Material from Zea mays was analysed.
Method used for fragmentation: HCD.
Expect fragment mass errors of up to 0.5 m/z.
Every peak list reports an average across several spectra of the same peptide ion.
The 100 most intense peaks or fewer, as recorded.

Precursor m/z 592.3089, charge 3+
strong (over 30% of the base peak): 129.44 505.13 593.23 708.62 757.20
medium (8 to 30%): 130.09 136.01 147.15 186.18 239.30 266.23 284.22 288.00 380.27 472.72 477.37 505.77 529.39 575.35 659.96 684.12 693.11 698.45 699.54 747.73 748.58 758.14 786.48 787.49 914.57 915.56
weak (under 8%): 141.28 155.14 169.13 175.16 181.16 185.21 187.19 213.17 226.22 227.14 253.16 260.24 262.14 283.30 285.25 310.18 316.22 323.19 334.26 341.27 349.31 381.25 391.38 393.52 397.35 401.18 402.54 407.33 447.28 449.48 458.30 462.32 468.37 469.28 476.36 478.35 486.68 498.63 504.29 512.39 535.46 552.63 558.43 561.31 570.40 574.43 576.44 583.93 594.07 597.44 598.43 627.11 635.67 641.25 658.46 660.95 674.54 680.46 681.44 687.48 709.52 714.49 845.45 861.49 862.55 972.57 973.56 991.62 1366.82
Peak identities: y(1) +K = 147.15 | y(2) +H = 284.22 | y(3) +L = 397.35 | y(4) +A = 468.37 | y(5) +E = 597.44 | y(6) +T = 698.45 | y(7) +Y = 861.49 | b(2) +KP = 226.22 | b(3) +G = 283.30 | b(4) +P = 380.27 | b(5) +P = 477.37 | b(5)++ = 239.30 | b(6) +P = 574.43 | b(6)++ = 288.00 | b(8) +PD = 786.48 | b(9) +Q = 914.57 | y(1)-NH3 = 130.09 | y(6)-H2O = 680.46 | y(8)-NH3 = 972.57 | b(3)-NH3 or y(2)-H2O = 266.23 | imm(Y) = 136.01
First choice: KPGPPPPDQYTEALHK
Posterior probability: 99%
Competing matches: nothing close
Modified residues: none; Formula: C81H123N21O24; Theoretical neutral mass: 1773.9050 Da; Intensity explained: 20%; Backbone bonds with an ion: 13 of 15